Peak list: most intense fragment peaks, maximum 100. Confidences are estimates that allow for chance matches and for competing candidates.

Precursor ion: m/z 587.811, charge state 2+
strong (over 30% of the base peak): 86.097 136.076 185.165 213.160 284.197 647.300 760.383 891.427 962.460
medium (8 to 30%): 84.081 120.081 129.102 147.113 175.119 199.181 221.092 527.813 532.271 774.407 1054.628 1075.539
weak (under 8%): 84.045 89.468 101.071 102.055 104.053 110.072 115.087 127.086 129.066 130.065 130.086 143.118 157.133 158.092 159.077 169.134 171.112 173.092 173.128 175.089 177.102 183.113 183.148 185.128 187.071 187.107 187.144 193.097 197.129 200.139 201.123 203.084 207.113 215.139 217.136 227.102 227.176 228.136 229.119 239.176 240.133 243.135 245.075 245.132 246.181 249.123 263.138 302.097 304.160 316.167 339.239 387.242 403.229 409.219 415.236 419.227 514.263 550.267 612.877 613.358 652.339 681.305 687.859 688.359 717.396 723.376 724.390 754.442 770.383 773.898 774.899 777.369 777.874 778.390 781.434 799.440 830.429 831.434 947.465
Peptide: VLAMLDEVER
Confidence: 0.99
Molecular formula: C50H87N13O17S | Matched intensity: 66% | Protein: Putative citrate synthase 2 (FRAAL0109, Q0RUF1) | Residues: 217-226 | Species: Frankia alni | Residues whose order the peaks leave open: none
Interpreted peaks: 175.119 y1 | 304.160 y2 | 403.229 y3 | 532.271 y4 | 647.300 y5 | 760.383 y6 | 891.427 y7 | 962.460 y8 | 1075.539 y9 | 213.160 b2 | 284.197 b3 | 415.236 b4 | 158.092 y1-NH3 | 514.263 y4-H2O | 185.165 a2 | 387.242 a4 | 157.133 int(LA-CO) | 175.089 int(AM-CO) | 185.128 int(LA) | 201.123 int(LD-CO) | 203.084 int(AM) | 217.136 int(ML-CO) | 229.119 int(LD) | 245.075 int(DE) | 245.132 int(ML) | 316.167 int(LAM) | 84.045 imm E-H2O | 86.097 imm L/I | 102.055 imm E | 104.053 imm M

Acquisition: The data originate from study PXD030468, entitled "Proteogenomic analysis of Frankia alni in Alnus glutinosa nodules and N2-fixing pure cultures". In terms of species, the sample is from Frankia alni. Proteogenomic comparison of the nitrogen-fixing actinobacterium Frankia alni in symbiosis (Alnus glutinosa root nodules, 21 days after inoculation) with nitrogen-replete pure cultures grown on propionate and ammonium. Proteins were quantified by spectral counting to find those more or less abundant in nodules. The sample was digested using trypsin. Mass spectrometer used: Q Exactive HF.